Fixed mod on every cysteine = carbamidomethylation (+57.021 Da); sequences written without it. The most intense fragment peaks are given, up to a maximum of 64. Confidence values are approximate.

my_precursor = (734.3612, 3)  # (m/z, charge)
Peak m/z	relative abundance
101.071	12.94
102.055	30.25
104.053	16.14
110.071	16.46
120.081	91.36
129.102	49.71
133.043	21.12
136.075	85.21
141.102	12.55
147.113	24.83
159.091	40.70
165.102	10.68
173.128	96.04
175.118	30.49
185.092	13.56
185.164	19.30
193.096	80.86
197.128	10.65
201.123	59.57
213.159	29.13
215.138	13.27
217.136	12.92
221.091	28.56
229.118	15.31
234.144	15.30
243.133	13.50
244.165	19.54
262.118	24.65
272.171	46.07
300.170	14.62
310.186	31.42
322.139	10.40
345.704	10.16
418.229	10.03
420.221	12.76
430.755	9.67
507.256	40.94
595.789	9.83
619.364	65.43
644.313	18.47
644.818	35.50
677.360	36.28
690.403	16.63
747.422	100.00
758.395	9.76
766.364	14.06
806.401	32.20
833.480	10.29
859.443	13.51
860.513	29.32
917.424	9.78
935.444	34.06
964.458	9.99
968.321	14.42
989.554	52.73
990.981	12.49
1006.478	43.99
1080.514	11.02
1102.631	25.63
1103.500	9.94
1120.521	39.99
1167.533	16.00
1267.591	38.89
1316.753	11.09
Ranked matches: {"GYTDCCQTLIELGAPLHPR": 0.90}
Formula: C94H149N27O30S2
Calculated mass: 2200.0405 Da
Precursor mass error: +9.7 ppm
Intensity explained: 41%
Backbone bonds with an ion: 11 of 18
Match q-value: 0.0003
Source protein: Tyrosine-protein kinase (LOC116303480, A0A6P8IPD1)
Position in protein: 228-246
Neutral mass: 2200.062 Da
Residues whose order the peaks leave open: G1-Y2, D4-Q7, T8-L9, P15-H17
Annotated peaks: y7 at 747.42 | imm Y at 136.08 | a2 at 193.10 | y5 at 619.36 | y9 at 989.55 | y2 at 272.17 | y5^2 at 310.19 | y1 at 175.12 | imm E at 102.06 | y8 at 860.51 | b2 at 221.09 | y10 at 1102.63 | imm C(cam) at 133.04 | y6 at 690.40 | imm H at 110.07 | b8-18 at 968.32 | imm Q at 101.07 | y17^2 at 990.98 | y12 at 1316.75 | b3 at 322.14 | y6^2 at 345.70 | y8^2 at 430.76

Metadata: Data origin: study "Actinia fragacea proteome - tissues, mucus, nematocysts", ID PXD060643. organism=Actinia fragacea. Peptides were generated by digestion with trypsin. The experiment used Q Exactive HF as its mass spectrometer.